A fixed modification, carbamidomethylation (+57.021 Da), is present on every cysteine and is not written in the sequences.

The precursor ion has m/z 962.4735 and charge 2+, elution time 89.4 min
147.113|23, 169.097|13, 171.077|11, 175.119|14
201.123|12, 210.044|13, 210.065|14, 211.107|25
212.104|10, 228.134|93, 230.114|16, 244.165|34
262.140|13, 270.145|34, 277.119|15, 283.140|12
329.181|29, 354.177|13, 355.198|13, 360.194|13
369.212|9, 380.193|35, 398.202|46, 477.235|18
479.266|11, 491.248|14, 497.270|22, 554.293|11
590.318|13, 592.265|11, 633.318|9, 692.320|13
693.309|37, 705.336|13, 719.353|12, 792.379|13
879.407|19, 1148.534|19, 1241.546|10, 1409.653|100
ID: VQTSVPANTFSVTGSADN[Deamidated]K
P(correct): 99%
PTMs: deamidation on N18
Elemental formula: C81H130N22O32
Intensity explained: 62%
Bonds covered: 10 of 18
Measured neutral mass: 1922.932 Da
Annotated peaks:
- y1, 147.113
- int. PA, 169.097
- int. VT, 201.123
- b2-NH3, 211.107
- int. QT-H2O, 212.104
- b2, 228.134
- int. QT, 230.114
- y2, 262.140
- int. PAN, 283.140
- b3, 329.181
- int. SVPA, 355.198
- b4-H2O, 398.202
- b5-H2O, 497.270
- y6, 592.265
- y7, 693.309
- y14++, 705.336
- y8, 792.379
- y9, 879.407
- y12, 1241.546
- y14, 1409.653

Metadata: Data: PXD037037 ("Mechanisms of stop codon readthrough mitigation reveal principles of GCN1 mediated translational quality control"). The study covers Caenorhabditis elegans and Homo sapiens. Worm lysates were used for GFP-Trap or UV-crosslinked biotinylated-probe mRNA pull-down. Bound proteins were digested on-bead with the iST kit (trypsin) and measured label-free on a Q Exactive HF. Proteins were cut into peptides with trypsin. Fragmentation was carried out by HCD, with Q Exactive HF as the instrument.